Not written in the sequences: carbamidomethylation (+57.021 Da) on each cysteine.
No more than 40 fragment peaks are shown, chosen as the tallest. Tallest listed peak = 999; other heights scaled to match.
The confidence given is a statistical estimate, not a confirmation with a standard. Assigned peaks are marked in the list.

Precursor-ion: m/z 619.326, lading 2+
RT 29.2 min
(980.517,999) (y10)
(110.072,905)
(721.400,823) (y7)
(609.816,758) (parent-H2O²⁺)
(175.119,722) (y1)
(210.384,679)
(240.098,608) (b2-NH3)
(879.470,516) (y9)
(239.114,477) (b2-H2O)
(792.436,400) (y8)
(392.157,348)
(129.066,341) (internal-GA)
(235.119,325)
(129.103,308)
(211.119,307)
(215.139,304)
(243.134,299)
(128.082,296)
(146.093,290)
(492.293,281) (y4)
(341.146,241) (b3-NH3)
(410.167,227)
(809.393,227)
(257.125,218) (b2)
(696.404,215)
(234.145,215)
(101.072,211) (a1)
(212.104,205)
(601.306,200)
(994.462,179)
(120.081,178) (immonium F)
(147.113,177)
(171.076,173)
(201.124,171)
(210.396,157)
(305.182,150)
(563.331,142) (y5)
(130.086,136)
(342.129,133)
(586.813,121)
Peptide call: QQTSATGAGFIR picked at isotope +1 (0.90)
Modifications: none | Elemental formula: C52H85N17O18 | Intensity explained: 51% | Cleavages seen: 7 of 11 | Neutral mass: 1236.637 Da (M+1 peak) | Order not shown by the fragments: T6-G7, G9-I11

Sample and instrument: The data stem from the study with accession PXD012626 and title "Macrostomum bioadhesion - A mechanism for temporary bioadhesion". The biological source of the sample is Macrostomum lignano. Sample details: strain: DV1; material: tail tissue; extract: deglycosylated. Enzyme used for proteolysis: trypsin. Measured on Q Exactive (HCD).